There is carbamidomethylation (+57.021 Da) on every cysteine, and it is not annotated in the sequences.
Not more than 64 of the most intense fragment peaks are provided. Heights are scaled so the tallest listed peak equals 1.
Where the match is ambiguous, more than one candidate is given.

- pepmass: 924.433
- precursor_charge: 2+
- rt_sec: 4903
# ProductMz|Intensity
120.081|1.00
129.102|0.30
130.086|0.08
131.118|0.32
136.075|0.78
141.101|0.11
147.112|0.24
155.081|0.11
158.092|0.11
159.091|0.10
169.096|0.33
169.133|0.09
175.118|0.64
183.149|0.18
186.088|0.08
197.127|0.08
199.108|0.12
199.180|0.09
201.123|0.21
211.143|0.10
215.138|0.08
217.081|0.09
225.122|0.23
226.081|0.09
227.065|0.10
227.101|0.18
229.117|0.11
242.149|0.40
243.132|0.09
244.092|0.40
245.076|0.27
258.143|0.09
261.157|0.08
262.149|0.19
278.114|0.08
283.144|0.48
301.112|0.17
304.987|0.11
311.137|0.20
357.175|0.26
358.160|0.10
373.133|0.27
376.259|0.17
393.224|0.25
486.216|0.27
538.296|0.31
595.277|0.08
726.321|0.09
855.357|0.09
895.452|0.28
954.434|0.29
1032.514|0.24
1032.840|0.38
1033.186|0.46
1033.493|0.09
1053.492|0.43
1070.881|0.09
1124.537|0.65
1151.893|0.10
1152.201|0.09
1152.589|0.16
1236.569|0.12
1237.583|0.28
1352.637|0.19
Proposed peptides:
* FYNADIAVVEMSDAFR, probability 0.99
Molecular formula: C83H122N20O26S
Calculated mass: 1846.8560 Da
Explained intensity: 39%
Precursor neutral mass: 1846.851 Da
Assignments: 120.081 immonium F; 136.075 immonium Y; 158.092 y1-NH3; 175.118 y1; 283.144 a2; 301.112 int NAD; 311.137 b2; 393.224 y3; 595.277 y5; 726.321 y6; 855.357 y7; 954.434 y8; 1053.492 y9; 1124.537 y10; 1236.569 b11-NH3; 1352.637 y12

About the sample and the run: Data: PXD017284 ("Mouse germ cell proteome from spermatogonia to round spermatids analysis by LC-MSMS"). Species sampled: Mus musculus. Lysis in urea/thiourea/SDS buffer, DTT reduction, IAM alkylation, trypsin digestion; high-pH reversed-phase fractionation into five fractions; Ultimate 3000 nanoLC with Q Exactive HF data-dependent MS/MS. Conditions of this sample: material: male germ cells; fraction: fraction 3. Protein cleavage by trypsin. The spectra come from Q Exactive HF, and fragmentation was by HCD.